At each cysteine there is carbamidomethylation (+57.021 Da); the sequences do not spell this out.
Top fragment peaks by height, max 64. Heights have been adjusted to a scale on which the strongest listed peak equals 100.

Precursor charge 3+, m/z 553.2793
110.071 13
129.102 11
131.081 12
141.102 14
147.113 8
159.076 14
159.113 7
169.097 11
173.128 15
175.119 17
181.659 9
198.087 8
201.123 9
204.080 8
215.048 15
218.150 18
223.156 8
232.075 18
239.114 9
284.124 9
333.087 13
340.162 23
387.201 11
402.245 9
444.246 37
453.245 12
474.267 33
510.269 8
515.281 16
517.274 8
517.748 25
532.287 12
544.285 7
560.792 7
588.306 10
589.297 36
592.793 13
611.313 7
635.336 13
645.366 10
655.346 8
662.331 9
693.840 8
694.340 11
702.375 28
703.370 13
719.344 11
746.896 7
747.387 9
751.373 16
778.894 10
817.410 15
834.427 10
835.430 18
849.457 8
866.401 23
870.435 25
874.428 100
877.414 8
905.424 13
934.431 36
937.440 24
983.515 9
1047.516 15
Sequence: TGITTHIGSAGM[Oxidation]APEAK
Posterior probability: 99%
Mods: oxidation on M12
Monoisotopic mass: 1656.8141 Da
Error: +1.2 ppm
Explained intensity: 37%
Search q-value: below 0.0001
From protein: Possible conserved exported protein (Rv0309, O07236)
Location: 71-87
Protein's organism: Mycobacterium tuberculosis
Neutral mass: 1656.816 Da
Identified fragments:
110.071 immonium H
129.102 y1-H2O
131.081 a2
147.113 y1
159.076 b2
201.123 y2-NH3
218.150 y2
340.162 internal-TTH
444.246 y4
453.245 internal-ITTH
515.281 y5
560.792 y12-CH4SO 2+
592.793 y12 2+
611.313 b6
655.346 y7-CH4SO
662.331 y6
693.840 y14 2+
694.340 y14 2+ isotope
719.344 y7
746.896 y16-CH4SO 2+
778.894 y16 2+
870.435 y10-CH4SO
877.414 y9
934.431 y10
983.515 y11-CH4SO
1047.516 y11
Looks chimeric with: APADYADLNR/2 at m/z 553.27, with b2 169.097, y1 175.119, y3 402.245, y4 517.274, y6 751.373, y7 866.401, y8 937.440

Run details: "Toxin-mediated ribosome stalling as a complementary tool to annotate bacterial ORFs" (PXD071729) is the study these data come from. Sample: Mycobacterium tuberculosis H37Rv. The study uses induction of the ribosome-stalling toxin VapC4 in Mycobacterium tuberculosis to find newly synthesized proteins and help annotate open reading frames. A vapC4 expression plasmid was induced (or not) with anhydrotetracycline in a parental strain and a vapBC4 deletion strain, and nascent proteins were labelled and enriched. Peptides were generated by digestion with trypsin. Note that the instrument was Orbitrap Eclipse.